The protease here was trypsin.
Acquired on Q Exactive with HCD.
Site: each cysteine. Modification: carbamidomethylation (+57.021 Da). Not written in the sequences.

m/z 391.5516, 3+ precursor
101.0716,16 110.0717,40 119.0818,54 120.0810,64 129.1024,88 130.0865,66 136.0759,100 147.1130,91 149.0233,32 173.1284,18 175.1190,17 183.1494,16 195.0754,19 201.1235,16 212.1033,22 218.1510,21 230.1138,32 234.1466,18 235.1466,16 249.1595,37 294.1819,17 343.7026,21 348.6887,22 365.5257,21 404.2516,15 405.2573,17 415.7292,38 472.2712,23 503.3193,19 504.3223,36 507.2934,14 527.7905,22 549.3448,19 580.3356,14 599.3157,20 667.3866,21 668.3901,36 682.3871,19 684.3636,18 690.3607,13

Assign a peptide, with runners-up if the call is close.
TQLGSHALFAK, almost certain, 99%

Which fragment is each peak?
| m/z | ion |
|---|---|
| 101.0716 | imm. Q |
| 110.0717 | imm. H |
| 120.0810 | imm. F |
| 129.1024 | y1-H2O |
| 130.0865 | y1-NH3 |
| 147.1130 | y1 |
| 201.1235 | y2-NH3 |
| 212.1033 | b2-H2O |
| 218.1510 | y2 |
| 230.1138 | b2 |
| 343.7026 | y6²⁺ |
| 415.7292 | y8²⁺ |
| 472.2712 | y9²⁺ |
| 527.7905 | y10-NH3²⁺ |
| 549.3448 | y5 |

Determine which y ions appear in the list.
y1, y2, y5, y6, y8 and y9.

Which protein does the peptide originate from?
S1 RNA-binding domain-containing protein 1 (SRBD1, A0A8V0YZG8, Gallus gallus), residues 770 to 780.